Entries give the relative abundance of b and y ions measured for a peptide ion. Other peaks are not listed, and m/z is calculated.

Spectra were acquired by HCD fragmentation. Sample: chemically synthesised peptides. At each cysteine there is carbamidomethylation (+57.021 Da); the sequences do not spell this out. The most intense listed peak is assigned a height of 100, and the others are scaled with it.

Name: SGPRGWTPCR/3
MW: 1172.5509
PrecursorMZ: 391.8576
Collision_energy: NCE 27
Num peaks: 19
145.061 7 b2
175.119 12 y1
199.611 1 b4(2+)
216.605 25 y3(2+)
267.129 2 y4(2+)
321.161 3 b6(2+)
335.150 10 y2
371.685 4 b7(2+)
398.215 2 b4
432.202 100 y3
455.236 2 b5
466.730 1 y7(2+)
515.256 35 y8(2+)
533.250 9 y4
543.767 16 y9(2+)
641.315 12 b6
719.329 1 y5
742.363 3 b7
776.351 1 y6

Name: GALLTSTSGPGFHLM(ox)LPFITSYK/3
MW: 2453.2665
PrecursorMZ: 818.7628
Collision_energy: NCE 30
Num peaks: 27
129.066 3 b2
147.113 7 y1
242.150 100 b3
310.176 10 y2
355.234 13 b4
397.208 12 y3
456.282 10 b5
484.776 2 y8(2+)
498.256 23 y4
543.314 6 b6
611.340 5 y5
683.365 7 y11(2+)
756.900 2 y12(2+)
758.408 3 y6
788.415 2 b9
833.937 17 y14(2+)
855.461 18 y7
862.447 35 y15(2+)
905.963 34 y16(2+)
956.487 24 y17(2+)
1000.003 44 y18(2+)
1029.540 2 b20(2+)
1050.527 66 y19(2+)
1107.069 15 y20(2+)
1115.581 14 y9
1228.665 7 y10
1365.724 6 y11

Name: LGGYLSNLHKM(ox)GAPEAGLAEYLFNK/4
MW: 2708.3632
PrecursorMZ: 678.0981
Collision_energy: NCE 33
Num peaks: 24
147.113 36 y1
171.113 50 b2
228.134 32 b3
261.156 67 y2
261.158 67 y4(2+)
391.198 44 b4
408.224 84 y3
504.282 10 b5
521.308 51 y4
571.619 12 b17(3+)
676.348 8 y12(2+)
679.848 18 b13(2+)
684.372 85 y5
705.357 11 b7
740.378 11 y14(2+)
792.896 21 b15(2+)
813.414 85 y6
828.414 16 b16(2+)
856.925 93 b17(2+)
884.451 100 y7
913.467 21 b18(2+)
1013.507 14 b20(2+)
1054.557 18 y9
1358.688 13 b13

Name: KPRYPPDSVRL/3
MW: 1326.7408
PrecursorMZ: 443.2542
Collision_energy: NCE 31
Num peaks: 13
132.102 4 y1
288.203 3 y2
321.690 6 b5(2+)
392.222 7 y7(2+)
427.730 4 b7(2+)
474.303 23 y4
545.319 4 b4
551.804 3 y9(2+)
589.330 18 y5
600.330 100 y10(2+)
686.383 20 y6
783.436 9 y7
946.499 4 y8

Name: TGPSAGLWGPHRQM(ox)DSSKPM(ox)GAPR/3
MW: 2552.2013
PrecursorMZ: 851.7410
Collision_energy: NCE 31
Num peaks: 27
159.076 15 b2
175.119 17 y1
256.129 29 b3
272.172 16 y2
343.161 19 b4
400.230 17 y4
414.198 29 b5
473.742 21 y9(2+)
584.304 43 b7
644.318 70 y6
673.342 11 b13(2+)
746.853 41 y13(2+)
746.859 41 b14(2+)
804.373 19 b15(2+)
827.405 14 b9
863.909 36 y15(2+)
891.405 13 b17(2+)
892.420 100 y16(2+)
946.477 41 y9
955.452 27 b18(2+)
985.460 70 y17(2+)
1042.002 39 y18(2+)
1061.504 16 y10
1061.516 16 b11
1070.512 54 y19(2+)
1106.031 14 y20(2+)
1141.526 17 b22(2+)

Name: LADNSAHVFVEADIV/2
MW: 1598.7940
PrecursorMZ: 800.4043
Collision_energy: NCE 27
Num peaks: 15
118.086 4 y1
185.128 9 b2
231.170 19 y2
300.155 17 b3
527.769 9 b10(2+)
592.291 36 b11(2+)
627.809 11 b12(2+)
685.323 100 b13(2+)
709.326 8 b7
808.395 20 b8
955.463 25 b9
1054.532 43 b10
1183.574 16 b11
1254.611 15 b12
1369.638 86 b13